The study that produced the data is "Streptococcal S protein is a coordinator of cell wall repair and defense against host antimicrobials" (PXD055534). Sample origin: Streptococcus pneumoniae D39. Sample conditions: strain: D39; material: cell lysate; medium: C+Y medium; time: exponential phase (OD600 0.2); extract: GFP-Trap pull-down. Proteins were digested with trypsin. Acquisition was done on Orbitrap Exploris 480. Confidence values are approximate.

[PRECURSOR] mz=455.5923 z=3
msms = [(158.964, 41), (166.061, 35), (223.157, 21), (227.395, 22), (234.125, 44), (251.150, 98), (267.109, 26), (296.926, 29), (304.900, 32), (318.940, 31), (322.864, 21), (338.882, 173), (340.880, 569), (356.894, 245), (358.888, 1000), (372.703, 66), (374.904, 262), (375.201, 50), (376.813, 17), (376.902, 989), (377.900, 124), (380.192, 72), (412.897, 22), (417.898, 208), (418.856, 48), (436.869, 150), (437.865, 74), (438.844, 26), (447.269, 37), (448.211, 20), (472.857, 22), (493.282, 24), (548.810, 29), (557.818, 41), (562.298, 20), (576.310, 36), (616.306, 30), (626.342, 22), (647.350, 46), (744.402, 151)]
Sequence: LHELKPAEGSRK
Conf.: good
Other contenders: none in contention
Chemical formula: C59H101N19O18 | Calculated monoisotopic mass: 1363.7572 Da | Error: -1.6 ppm | Bond coverage: 8 of 11 | From protein: Large ribosomal subunit protein uL15 (rplO, Q04ML7) | Residues: 3-14
Peak labels: 223.157 (a2), 251.150 (b2), 372.703 (y7 2+), 380.192 (b3), 417.898 (y11 3+), 447.269 (y4), 493.282 (b4), 548.810 (y10-H2O 2+), 557.818 (y10 2+), 576.310 (y5), 626.342 (y11 2+), 647.350 (y6), 744.402 (y7)